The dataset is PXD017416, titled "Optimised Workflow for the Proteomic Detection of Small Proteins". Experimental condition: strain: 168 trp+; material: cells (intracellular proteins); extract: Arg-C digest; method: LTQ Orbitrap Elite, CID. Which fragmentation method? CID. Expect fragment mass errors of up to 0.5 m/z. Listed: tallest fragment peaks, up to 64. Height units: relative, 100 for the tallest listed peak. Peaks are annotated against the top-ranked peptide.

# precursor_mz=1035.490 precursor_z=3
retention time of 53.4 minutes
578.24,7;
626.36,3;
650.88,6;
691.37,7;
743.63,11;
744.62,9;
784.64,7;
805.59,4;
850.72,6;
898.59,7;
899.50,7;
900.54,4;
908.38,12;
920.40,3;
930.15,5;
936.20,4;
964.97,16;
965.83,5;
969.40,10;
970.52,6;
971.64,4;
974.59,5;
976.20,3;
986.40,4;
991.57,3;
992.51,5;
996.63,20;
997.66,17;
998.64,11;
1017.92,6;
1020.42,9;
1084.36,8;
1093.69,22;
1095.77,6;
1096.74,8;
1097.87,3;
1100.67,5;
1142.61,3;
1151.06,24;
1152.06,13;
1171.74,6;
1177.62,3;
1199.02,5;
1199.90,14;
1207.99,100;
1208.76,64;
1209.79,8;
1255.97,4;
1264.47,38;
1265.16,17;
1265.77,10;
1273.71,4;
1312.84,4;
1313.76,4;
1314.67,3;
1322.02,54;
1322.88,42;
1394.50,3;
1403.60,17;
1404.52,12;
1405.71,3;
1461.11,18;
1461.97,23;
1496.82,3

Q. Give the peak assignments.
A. 626.36 [y5] | 898.59 [y8 +NGT] | 969.40 [y9 +A] | 1100.67 [y10 +M] | 1171.74 [y11 +A] | 743.63 [y14^2 +ADK] | 850.72 [y16^2 +TI] | 908.38 [y17^2 +D] | 964.97 [y18^2 +L] | 1207.99 [y22^2] | 1264.47 [y23^2 +I] | 1322.02 [y24^2 +D] | 1403.60 [y25^2 +Y] | 1461.11 [y26^2 +D] | 578.24 [b5] | 691.37 [b6 +I] | 920.40 [b8 +ND] | 1177.62 [b10 +EQ] | 1313.76 [b24^2] | 970.52 [y9 iso1]

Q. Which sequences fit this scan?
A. LADYDINDEQLDTIADKAMANGTFGQFK
Conf.: 0.99
Alternatives: none found

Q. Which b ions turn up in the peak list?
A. b5, b6, b8, b10 and b24.